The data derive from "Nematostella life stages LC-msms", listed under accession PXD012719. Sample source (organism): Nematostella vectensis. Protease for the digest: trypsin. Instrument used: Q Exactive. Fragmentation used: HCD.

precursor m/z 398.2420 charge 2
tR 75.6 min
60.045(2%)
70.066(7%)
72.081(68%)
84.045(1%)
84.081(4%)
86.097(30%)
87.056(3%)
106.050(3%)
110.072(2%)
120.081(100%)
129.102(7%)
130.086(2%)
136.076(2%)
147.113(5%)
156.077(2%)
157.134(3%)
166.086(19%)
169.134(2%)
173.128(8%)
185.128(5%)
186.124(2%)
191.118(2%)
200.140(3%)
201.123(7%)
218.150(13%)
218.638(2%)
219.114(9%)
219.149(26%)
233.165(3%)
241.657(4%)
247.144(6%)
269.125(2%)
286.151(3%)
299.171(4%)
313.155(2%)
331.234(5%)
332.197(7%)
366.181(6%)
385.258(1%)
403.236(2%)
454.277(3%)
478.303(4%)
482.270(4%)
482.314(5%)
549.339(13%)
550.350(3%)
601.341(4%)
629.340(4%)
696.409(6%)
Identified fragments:
147.113 → y1 +K
218.150 → y2 +A
331.234 → y3 +I
478.303 → y4 +F
549.339 → y5 +A
696.409 → y6 +F
247.144 → b2 +VF
129.102 → y1-H2O
130.086 → y1-NH3
200.140 → y2-H2O
201.123 → y2-NH3
219.149 → a2
157.134 → int IA-CO
185.128 → int IA
191.118 → int FA-CO
219.114 → int FA
332.197 → int AFI
366.181 → int FAF
403.236 → int AFIA
72.081 → imm(V)
84.081 → imm(K-NH3)
86.097 → imm(L/I)
120.081 → imm(F)
Top hit: VFAFIAK
Conf.: near certain
Competing matches: -
Molecular formula: C41H62N8O8
Monoisotopic mass: 794.4691 Da
Precursor mass error: +0.5 ppm
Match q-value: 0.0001
Protein match: PID domain-containing protein (NEMVEDRAFT_v1g80887, A7RG70)
Residues: 84-90
Taxon: Nematostella vectensis
Order taken from the database: none